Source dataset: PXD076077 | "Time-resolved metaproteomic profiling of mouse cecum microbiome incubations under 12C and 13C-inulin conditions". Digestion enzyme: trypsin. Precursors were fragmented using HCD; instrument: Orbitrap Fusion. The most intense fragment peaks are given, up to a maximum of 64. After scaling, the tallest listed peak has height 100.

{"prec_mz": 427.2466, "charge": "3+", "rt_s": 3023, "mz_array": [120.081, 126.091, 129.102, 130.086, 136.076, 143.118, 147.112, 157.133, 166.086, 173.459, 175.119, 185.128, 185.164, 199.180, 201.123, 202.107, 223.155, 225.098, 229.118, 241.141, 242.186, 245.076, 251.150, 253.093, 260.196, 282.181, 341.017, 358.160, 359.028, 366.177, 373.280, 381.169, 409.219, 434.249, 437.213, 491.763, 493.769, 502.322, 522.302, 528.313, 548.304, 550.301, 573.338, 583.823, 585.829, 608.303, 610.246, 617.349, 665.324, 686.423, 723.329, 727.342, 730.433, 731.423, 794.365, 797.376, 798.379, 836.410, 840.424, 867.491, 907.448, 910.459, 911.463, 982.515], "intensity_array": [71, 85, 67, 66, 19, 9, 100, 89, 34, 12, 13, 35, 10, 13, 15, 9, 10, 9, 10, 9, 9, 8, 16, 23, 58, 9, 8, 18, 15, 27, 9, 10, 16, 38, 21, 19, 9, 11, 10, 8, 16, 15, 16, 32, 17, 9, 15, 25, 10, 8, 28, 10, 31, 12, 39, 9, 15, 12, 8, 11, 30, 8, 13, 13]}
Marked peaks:
129.102,y1-H2O
130.086,y1-NH3
147.112,y1
157.133,a2
185.128,b2
201.123,internal LD-CO
223.155,internal HI-CO
225.098,internal DH-CO
229.118,internal LD
242.186,y2-H2O
245.076,internal DE
251.150,internal HI
253.093,internal DH
260.196,y2
358.160,internal IDE
366.177,internal LDH
373.280,y3
434.249,y7++
437.213,internal ALDH
491.763,y8++
502.322,y4
522.302,a5
548.304,y9++
550.301,b5
583.823,y10++
617.349,y5
730.433,y6
867.491,y7
907.448,b8
982.515,y8
Top hit: IALDHIDEIIK [secure, 99%]
Chemical formula: C58H98N14O18 | Monoisotopic mass: 1278.7184 Da | Precursor mass error: -0.3 ppm | Share of listed intensity explained: 59% | Bond coverage: 10 of 10